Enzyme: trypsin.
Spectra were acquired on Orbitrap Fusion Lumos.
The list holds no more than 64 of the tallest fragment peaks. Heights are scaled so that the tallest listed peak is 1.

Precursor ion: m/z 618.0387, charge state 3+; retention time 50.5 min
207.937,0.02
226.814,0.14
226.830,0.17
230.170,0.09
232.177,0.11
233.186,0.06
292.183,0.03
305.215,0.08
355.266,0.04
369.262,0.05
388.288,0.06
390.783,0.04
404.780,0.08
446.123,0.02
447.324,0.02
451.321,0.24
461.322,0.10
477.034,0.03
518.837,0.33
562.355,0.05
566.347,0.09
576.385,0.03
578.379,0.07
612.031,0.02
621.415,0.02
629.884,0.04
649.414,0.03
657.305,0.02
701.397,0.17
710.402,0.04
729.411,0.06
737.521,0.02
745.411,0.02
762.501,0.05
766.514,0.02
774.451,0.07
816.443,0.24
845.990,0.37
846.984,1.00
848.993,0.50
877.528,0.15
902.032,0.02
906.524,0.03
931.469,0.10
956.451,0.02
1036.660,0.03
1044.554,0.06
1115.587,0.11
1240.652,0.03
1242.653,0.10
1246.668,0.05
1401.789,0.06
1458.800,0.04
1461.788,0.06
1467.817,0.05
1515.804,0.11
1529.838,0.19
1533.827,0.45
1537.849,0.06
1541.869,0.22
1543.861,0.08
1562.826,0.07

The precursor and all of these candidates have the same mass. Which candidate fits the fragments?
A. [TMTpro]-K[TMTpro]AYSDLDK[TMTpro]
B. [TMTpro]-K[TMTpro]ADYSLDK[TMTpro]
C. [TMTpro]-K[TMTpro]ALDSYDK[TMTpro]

Answer C: [TMTpro]-K[TMTpro]ALDSYDK[TMTpro].

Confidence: very high, 99%
Fragment annotation:
tag ion 305.22
b1^2+ 369.26
b2^2+ 404.78
y1 451.32
b3^2+ 461.32
b4^2+ 518.84
b5^2+ 562.36
y2 566.35
p-H2O^3+ 612.03
b7^2+ 701.40
y3 729.41
b1 737.52
y4 816.44
y5 931.47
b4 1036.66
y6 1044.55
y7 1115.59
b7 1401.79